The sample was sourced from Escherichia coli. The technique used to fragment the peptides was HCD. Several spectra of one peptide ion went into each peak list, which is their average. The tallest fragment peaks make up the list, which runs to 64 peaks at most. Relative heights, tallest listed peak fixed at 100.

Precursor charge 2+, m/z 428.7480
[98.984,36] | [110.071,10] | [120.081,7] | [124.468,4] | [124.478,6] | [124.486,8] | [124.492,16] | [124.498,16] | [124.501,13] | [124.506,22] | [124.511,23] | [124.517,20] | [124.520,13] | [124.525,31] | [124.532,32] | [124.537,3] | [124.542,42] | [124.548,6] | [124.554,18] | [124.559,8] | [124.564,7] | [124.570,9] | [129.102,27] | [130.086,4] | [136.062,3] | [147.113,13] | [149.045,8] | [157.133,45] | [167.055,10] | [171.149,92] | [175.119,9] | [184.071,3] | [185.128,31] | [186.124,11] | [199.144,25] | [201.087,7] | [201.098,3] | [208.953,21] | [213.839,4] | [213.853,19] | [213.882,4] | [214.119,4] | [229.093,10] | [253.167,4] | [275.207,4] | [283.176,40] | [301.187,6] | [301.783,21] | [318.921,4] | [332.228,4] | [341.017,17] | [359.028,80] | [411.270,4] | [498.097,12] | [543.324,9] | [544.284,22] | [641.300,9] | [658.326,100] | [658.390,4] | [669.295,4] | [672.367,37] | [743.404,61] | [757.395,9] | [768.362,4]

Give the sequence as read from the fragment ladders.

For the precursor at m/z 428.7480 in charge state 2+, the neutral mass is 855.481 Da.

The y-ion series, read from the C-terminus, with a start of 19.018 (water plus a proton):
y1 147.113: +128.095 = K
y2 275.207: +128.094 = K
y3 332.228: +57.021 = G
y5 543.324: +211.096 = possibly N + P (order not shown)
y6 672.367: +129.043 = E
y7 743.404: +71.037 = A
Beyond the last y ion, up to the whole peptide (MH+): 113.08 = L/I

From these steps alone: LAE{211.096}GKK. Read L as L or I.

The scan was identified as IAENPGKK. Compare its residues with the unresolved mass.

NP weighs 211.096, for the gap of 211.096.
Peptide mass: 855.481 Da (calculated).

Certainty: 99%
Fragment ions:
y1	147.11
y2	275.21
y3	332.23
y5	543.32
y6	672.37
y7	743.40
b2	185.13
y1-H2O	129.10
y1-NH3	130.09
y4-H2O	411.27
a2	157.13